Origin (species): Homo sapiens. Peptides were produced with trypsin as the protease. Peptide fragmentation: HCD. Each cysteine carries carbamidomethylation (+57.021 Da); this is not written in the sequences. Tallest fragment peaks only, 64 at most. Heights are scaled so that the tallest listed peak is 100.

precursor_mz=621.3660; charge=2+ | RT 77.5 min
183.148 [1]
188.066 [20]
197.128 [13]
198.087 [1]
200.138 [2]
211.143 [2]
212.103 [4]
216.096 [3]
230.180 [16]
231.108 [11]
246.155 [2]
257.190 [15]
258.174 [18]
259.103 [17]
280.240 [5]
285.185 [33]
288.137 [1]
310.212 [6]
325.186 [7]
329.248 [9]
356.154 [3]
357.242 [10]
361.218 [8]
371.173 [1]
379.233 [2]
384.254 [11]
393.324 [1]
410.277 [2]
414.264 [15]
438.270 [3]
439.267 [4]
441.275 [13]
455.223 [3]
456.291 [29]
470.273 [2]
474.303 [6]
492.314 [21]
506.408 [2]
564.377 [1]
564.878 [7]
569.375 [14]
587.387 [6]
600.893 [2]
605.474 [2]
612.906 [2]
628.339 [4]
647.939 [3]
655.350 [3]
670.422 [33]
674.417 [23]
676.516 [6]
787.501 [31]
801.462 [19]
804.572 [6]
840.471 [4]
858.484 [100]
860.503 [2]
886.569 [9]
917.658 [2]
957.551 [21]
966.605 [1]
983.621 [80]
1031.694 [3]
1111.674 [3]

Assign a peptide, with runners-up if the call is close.
(carb)-SGAPVLSLLSVR (confidence 99%)

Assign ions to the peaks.
b2 188.066, internal PV 197.128, a3 231.108, b3 259.103, internal PVL 310.212, internal GAPV 325.186, b4 356.154, y3 361.218, b5 455.223, y4-H2O 456.291, y4 474.303, y9^2 492.314, y5-H2O 569.375, y5 587.387, y6 674.417, y7 787.501, y8 886.569, y9 983.621, y11 1111.674